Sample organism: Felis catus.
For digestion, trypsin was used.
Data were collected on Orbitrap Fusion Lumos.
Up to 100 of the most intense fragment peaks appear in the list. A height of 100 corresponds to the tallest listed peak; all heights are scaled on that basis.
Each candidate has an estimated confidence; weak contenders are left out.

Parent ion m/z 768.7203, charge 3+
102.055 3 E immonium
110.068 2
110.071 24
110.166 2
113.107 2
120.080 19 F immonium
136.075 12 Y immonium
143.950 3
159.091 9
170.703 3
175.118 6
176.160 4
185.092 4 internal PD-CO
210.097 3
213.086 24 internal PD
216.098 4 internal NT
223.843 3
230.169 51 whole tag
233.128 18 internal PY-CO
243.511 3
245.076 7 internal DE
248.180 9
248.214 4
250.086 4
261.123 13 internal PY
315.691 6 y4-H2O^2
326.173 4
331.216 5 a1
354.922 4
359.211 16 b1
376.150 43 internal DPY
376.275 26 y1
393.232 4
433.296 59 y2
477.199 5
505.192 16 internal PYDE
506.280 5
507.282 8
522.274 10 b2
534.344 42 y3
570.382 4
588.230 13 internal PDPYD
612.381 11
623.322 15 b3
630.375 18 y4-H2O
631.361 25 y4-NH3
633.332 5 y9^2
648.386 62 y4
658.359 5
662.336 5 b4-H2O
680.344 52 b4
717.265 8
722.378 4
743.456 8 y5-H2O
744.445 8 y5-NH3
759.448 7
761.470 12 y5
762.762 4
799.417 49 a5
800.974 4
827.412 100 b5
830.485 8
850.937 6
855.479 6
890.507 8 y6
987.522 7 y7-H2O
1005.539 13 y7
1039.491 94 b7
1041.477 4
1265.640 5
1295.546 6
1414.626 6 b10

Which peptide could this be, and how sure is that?
[+229.1629]-EYTGFPDPYDELNTGK[+229.1629] (0.99)

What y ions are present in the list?
y1, y2, y3, y4, y5, y6, y7 and y9.

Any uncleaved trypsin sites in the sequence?
Missed cleavages: none.

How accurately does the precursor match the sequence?
The theoretical value, m/z 768.7194, yields a relative error of +1.2 ppm.

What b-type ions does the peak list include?
b1, b2, b3, b4, b5, b7 and b10.